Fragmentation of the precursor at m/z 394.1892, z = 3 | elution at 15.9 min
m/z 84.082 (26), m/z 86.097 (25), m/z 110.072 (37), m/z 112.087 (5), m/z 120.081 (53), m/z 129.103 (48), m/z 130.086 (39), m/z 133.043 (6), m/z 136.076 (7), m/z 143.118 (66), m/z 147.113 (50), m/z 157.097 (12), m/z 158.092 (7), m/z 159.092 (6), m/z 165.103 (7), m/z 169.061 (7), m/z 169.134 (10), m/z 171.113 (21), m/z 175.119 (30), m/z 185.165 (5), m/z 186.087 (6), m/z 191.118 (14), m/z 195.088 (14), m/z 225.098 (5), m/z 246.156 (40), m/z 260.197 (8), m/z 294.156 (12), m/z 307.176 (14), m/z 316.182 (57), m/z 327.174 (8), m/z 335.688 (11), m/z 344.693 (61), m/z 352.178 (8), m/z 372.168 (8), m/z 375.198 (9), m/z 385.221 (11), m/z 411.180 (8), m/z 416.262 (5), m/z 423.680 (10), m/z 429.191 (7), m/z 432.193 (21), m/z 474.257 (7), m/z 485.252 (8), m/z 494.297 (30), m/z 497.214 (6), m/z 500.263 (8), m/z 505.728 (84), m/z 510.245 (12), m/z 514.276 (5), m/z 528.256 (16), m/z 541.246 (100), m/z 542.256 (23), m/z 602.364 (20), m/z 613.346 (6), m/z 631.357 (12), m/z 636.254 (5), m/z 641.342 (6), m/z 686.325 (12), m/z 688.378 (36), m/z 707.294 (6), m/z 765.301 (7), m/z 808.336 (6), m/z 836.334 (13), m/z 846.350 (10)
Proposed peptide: VAFC[Carbamidomethyl]GRDEAR - 99%
PTMs: carbamidomethylation on C4
Share of listed intensity explained: 39%
Species: Frankia alni
Residues the ladder does not order: G5-D7
Matched peaks: {"541.246": "y9^2+", "505.728": "y8^2+", "143.118": "a2", "120.081": "imm. F", "246.156": "y2", "175.119": "y1", "171.113": "b2", "432.193": "y7^2+", "686.325": "y6-NH3", "846.350": "y7-NH3", "423.680": "y7-NH3^2+", "375.198": "y3", "352.178": "y6^2+", "158.092": "y1-NH3", "133.043": "imm. C(cam)", "497.214": "y8-NH3^2+", "112.087": "imm. R-NH3"}

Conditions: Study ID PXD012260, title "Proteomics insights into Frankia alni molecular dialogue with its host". Sample origin: Frankia alni ACN14a. Digestion protease: trypsin. Tandem mass spectra were obtained on Q Exactive.